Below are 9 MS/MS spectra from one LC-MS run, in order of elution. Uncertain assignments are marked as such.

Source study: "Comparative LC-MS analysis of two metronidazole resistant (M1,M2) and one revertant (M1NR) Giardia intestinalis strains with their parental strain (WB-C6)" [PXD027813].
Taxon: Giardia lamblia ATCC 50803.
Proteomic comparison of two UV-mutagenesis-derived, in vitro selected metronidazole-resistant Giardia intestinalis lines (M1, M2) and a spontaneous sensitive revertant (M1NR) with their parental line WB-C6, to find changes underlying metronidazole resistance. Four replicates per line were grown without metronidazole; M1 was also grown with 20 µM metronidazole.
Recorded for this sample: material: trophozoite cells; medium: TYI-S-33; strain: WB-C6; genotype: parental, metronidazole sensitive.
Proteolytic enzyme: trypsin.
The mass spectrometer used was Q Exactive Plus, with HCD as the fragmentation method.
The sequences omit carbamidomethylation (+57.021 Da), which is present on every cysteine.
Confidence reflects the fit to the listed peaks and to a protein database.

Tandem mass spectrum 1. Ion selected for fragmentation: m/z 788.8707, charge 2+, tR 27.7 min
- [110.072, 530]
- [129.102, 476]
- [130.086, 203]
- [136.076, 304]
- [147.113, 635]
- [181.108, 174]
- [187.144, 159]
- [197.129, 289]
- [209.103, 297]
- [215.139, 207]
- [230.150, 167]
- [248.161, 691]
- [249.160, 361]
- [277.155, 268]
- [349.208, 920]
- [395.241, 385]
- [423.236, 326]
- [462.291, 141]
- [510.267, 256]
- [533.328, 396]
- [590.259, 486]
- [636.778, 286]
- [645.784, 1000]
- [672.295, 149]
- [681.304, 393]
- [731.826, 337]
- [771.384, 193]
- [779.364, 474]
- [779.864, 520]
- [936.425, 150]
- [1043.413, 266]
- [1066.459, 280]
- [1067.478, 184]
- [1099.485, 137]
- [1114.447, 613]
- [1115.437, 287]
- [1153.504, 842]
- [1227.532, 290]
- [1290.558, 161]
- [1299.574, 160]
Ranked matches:
1) ITAHSCEEDAITTK as its M+1 isotope (0.99)
Bond coverage: 10 of 13 | Measured neutral mass: 1575.727 Da (M+1 peak) | Order taken from the database: C6-D9
What each peak is: 110.072 -> imm(H); 129.102 -> y1-H2O; 130.086 -> y1-NH3; 147.113 -> y1; 181.108 -> internal AH-CO; 187.144 -> a2; 197.129 -> b2-H2O; 209.103 -> internal AH; 215.139 -> b2; 230.150 -> y2-H2O; 248.161 -> y2; 349.208 -> y3; 395.241 -> a4; 423.236 -> b4; 462.291 -> y4; 510.267 -> b5; 533.328 -> y5; 636.778 -> y11-H2O++; 645.784 -> y11++; 672.295 -> y12-H2O++; 681.304 -> y12++; 731.826 -> y13++; 779.364 -> parent-H2O++; 779.864 -> parent-H2O++ M+1; 1043.413 -> b9; 1114.447 -> b10; 1153.504 -> y10; 1227.532 -> b11; 1290.558 -> y11

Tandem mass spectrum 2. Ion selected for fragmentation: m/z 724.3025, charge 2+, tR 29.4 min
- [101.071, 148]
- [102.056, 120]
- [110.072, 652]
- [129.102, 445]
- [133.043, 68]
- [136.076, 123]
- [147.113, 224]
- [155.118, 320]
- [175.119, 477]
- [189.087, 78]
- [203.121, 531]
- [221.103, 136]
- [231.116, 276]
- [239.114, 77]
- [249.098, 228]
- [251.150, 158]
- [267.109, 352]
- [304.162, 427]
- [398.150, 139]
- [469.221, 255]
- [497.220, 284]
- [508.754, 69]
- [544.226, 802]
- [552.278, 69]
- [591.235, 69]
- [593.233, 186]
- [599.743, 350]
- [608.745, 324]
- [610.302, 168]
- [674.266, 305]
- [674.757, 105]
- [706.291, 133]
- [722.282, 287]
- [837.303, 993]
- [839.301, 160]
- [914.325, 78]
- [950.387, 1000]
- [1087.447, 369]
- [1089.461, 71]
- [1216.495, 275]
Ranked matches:
1) VMEHLDECEER as its M+1 isotope (0.99)
Bond coverage: 9 of 10 | Measured neutral mass: 1446.590 Da (M+1 peak) | Order taken from the database: C8-E9
What each peak is: 102.056 -> imm(E); 110.072 -> imm(H); 133.043 -> imm(C(cam)); 175.119 -> y1; 203.121 -> a2; 231.116 -> b2; 239.114 -> internal EH-CO; 249.098 -> internal EH-H2O; 251.150 -> internal HL; 267.109 -> internal EH; 304.162 -> y2; 398.150 -> internal MEH; 469.221 -> a4; 497.220 -> b4; 544.226 -> y8++; 593.233 -> y4; 599.743 -> y9-H2O++; 608.745 -> y9++; 610.302 -> b5; 674.266 -> y10++; 722.282 -> y5; 837.303 -> y6; 950.387 -> y7; 1087.447 -> y8; 1216.495 -> y9

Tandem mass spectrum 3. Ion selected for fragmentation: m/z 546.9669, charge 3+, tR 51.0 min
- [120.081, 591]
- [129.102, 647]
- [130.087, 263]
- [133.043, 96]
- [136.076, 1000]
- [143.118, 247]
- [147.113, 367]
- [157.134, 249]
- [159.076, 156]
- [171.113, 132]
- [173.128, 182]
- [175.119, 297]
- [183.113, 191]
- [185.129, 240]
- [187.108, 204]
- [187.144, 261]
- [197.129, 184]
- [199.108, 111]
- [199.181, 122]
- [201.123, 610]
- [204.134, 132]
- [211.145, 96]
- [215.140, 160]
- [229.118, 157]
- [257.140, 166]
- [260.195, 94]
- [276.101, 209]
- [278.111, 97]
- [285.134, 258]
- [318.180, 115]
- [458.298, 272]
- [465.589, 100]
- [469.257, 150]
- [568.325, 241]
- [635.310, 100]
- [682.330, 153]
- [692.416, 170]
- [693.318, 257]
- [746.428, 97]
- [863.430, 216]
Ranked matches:
1) HFLAVYNTPHPTLK as its M+1 isotope (0.99)
Bond coverage: 7 of 13 | Measured neutral mass: 1637.879 Da (M+1 peak) | Order taken from the database: H1-F2, L3-A4, Y6-T8, P9-H10, P11-T12
What each peak is: 120.081 -> imm(F); 129.102 -> y1-H2O; 130.087 -> y1-NH3; 136.076 -> imm(Y); 147.113 -> y1; 257.140 -> a2; 260.195 -> y2; 285.134 -> b2; 458.298 -> y4; 469.257 -> b4; 568.325 -> b5; 692.416 -> y6

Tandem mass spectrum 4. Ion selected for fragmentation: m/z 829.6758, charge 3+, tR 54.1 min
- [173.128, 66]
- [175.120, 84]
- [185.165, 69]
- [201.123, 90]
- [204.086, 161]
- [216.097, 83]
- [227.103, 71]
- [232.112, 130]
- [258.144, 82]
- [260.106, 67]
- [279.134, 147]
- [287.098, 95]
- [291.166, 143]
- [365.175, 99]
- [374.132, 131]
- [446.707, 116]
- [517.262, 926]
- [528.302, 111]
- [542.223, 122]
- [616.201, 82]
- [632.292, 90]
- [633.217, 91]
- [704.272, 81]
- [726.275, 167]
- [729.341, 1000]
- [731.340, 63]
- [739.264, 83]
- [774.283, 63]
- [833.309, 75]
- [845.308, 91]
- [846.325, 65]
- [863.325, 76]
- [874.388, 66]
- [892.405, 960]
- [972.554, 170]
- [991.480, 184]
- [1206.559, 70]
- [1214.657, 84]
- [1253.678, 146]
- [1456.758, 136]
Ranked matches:
1) DGNSCVAEGECTNTVYPDPESGK as its M+1 isotope (0.99)
Bond coverage: 11 of 22 | Measured neutral mass: 2486.006 Da (M+1 peak) | Order taken from the database: D1-N3, C5-A7, G9-T12, N13-T14, P19-E20, S21-K23
What each peak is: 173.128 -> internal TV-CO; 201.123 -> internal TV; 216.097 -> internal TN; 227.103 -> internal PE; 232.112 -> internal CV-CO; 260.106 -> internal CV; 287.098 -> b3; 291.166 -> y3; 365.175 -> y7++; 374.132 -> b4; 446.707 -> y8++; 517.262 -> y5; 616.201 -> b6-NH3; 632.292 -> y6; 704.272 -> b7; 729.341 -> y7; 833.309 -> b8; 874.388 -> y8-H2O; 892.405 -> y8; 991.480 -> y9; 1206.559 -> y11

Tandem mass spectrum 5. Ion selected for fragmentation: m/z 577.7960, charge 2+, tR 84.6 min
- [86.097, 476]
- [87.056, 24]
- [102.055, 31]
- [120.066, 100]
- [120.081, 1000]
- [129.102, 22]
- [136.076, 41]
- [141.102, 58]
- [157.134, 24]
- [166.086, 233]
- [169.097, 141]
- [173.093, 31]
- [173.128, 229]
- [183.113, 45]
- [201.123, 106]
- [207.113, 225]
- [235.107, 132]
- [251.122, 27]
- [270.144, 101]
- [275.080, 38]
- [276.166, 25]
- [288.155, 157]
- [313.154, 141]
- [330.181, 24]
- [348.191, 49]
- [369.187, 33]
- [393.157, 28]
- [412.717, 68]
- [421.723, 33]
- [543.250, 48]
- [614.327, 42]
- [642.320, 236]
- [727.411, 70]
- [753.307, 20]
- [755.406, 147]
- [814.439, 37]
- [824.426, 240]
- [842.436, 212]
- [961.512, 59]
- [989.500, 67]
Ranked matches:
1) RPDSSVISFF (0.99)
Bond coverage: 6 of 9 | Measured neutral mass: 1153.577 Da | Peptide ends: one end was not made by the enzyme | Order taken from the database: R1-D3
What each peak is: 86.097 -> imm(L/I); 120.081 -> imm(F); 166.086 -> y1; 173.128 -> internal IS-CO; 183.113 -> internal IS-H2O; 201.123 -> internal IS; 207.113 -> internal SF-CO; 235.107 -> internal SF; 313.154 -> y2; 330.181 -> internal ISF-H2O; 348.191 -> internal ISF; 369.187 -> b3; 412.717 -> b8-H2O++; 421.723 -> b8++; 543.250 -> b5; 614.327 -> a6; 642.320 -> b6; 727.411 -> a7; 755.406 -> b7; 814.439 -> a8; 824.426 -> b8-H2O; 842.436 -> b8; 961.512 -> a9; 989.500 -> b9

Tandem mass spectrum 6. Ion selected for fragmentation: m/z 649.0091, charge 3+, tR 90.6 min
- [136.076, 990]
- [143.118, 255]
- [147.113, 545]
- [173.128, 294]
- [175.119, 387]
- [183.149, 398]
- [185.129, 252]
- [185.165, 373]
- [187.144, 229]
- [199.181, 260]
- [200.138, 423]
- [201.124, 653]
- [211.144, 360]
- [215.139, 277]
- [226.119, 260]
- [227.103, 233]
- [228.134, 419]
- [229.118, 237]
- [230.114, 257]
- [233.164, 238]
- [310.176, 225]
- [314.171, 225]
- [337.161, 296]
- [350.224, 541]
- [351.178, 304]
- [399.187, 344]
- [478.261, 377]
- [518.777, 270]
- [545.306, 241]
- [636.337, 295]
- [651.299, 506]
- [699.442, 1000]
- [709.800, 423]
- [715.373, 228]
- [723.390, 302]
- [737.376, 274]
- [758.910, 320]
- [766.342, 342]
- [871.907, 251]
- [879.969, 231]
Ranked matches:
1) KDEPPLGLGPAFQ(deam)DAIFK as its M+1 isotope (0.30)
Measured neutral mass: 1944.005 Da (M+1 peak)
What each peak is: 147.113 -> y1; 226.119 -> b2-H2O; 227.103 -> b2-NH3; 737.376 -> b7

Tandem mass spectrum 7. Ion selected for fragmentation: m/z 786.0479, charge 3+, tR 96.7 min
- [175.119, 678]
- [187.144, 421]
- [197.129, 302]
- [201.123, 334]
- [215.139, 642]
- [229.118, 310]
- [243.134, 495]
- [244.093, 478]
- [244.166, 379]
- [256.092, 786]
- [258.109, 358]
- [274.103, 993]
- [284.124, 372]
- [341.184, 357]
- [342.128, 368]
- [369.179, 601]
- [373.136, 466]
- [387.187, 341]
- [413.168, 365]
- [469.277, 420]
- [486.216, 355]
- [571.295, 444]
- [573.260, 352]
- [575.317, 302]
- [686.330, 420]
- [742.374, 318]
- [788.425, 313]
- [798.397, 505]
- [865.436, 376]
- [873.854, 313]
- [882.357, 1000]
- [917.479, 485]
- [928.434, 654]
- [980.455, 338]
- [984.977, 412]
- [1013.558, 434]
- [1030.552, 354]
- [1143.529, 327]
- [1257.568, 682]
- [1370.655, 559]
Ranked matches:
1) DGTLIDQEIINYDHYYNIR as its M+1 isotope (0.99)
Bond coverage: 10 of 18 | Measured neutral mass: 2355.122 Da (M+1 peak) | Order taken from the database: D1-T3, D6-E8, H14-I18
What each peak is: 175.119 -> y1; 256.092 -> b3-H2O; 274.103 -> b3; 369.179 -> b4-H2O; 373.136 -> internal DQE; 387.187 -> b4; 486.216 -> internal IDQE; 742.374 -> y11++; 865.436 -> y6; 928.434 -> y14++; 980.455 -> y7; 984.977 -> y15++; 1143.529 -> y8; 1257.568 -> y9; 1370.655 -> y10

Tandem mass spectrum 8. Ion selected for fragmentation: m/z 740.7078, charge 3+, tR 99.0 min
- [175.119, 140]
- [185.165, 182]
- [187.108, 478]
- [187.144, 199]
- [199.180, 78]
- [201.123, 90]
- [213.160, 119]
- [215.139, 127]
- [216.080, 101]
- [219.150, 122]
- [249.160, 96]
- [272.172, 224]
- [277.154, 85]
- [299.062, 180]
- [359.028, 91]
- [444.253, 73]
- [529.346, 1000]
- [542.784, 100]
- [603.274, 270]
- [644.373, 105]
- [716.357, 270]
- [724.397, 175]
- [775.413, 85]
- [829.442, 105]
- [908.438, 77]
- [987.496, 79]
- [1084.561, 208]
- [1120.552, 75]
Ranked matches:
1) LVTIDFTDETPGTLLSDEPR as its M+1 isotope (0.90)
Bond coverage: 7 of 19 | Measured neutral mass: 2219.102 Da (M+1 peak) | Order taken from the database: L1-V2, T3-T10, P11-T13, S16-E18
What each peak is: 175.119 -> y1; 185.165 -> a2; 213.160 -> b2; 272.172 -> y2; 542.784 -> y10++; 603.274 -> y5; 716.357 -> y6; 829.442 -> y7; 1084.561 -> y10

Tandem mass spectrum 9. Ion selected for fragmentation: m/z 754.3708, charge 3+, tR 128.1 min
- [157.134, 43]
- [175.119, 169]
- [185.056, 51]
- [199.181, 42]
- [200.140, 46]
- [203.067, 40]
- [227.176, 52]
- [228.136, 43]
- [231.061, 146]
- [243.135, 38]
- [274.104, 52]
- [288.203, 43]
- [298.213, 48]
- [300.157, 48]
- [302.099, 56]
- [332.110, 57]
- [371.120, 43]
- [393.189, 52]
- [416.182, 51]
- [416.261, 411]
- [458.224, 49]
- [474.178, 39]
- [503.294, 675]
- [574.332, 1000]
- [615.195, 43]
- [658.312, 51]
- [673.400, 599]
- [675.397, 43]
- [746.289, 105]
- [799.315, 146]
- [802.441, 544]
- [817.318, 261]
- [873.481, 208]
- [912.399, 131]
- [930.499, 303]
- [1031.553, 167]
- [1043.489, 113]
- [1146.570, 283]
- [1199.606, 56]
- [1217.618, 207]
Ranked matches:
1) DDTGDELALLADTGAEVASGALR as its M+1 isotope (0.99)
Bond coverage: 16 of 22 | Measured neutral mass: 2260.091 Da (M+1 peak) | Order taken from the database: G4-L7, G20-A21
What each peak is: 175.119 -> y1; 199.181 -> internal LL-CO; 203.067 -> a2; 227.176 -> internal LL; 231.061 -> b2; 243.135 -> internal EL; 274.104 -> internal DTG; 288.203 -> y2; 298.213 -> internal LAL; 300.157 -> internal LAD; 302.099 -> internal GDE; 332.110 -> b3; 371.120 -> b4-H2O; 416.261 -> y4; 503.294 -> y5; 574.332 -> y6; 615.195 -> b6-H2O; 673.400 -> y7; 746.289 -> b7; 799.315 -> b8-H2O; 802.441 -> y8; 817.318 -> b8; 873.481 -> y9; 912.399 -> b9-H2O; 930.499 -> y10; 1031.553 -> y11; 1043.489 -> b10; 1146.570 -> y12; 1199.606 -> y13-H2O; 1217.618 -> y13